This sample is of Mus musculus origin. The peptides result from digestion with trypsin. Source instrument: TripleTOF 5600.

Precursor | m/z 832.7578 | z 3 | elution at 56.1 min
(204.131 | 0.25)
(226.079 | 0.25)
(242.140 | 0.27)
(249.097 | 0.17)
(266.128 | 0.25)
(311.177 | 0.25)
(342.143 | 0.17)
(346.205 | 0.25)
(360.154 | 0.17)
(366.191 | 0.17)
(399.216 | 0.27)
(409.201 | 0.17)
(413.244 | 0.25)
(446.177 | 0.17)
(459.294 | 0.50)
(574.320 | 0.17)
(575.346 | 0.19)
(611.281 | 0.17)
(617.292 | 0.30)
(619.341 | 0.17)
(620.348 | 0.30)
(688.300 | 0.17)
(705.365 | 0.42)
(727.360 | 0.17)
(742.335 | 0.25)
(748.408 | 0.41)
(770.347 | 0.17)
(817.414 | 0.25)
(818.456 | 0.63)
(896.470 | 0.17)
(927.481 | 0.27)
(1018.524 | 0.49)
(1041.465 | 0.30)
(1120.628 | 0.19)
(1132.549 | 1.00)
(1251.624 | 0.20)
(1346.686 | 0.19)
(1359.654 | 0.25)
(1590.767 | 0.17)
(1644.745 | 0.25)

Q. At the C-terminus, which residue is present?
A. Lysine, K.

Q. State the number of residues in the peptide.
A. Residue count: 23.

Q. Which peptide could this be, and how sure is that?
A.
1. QHLQIQSSQSNLNEAIMDLAAGK, 0.99

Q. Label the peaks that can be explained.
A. 204.13 is y2, 249.10 is b2-NH3, 266.13 is b2, 346.21 is y4, 366.19 is b6-NH3 2+, 459.29 is y5, 574.32 is y6, 617.29 is b11-H2O 2+, 620.35 is b5, 705.37 is y7, 748.41 is b6, 818.46 is y8, 896.47 is b16 2+, 1018.52 is y10, 1132.55 is y11, 1251.62 is b11, 1346.69 is b12-H2O, 1590.77 is b14-NH3

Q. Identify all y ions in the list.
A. y2, y4, y5, y6, y7, y8, y10 and y11.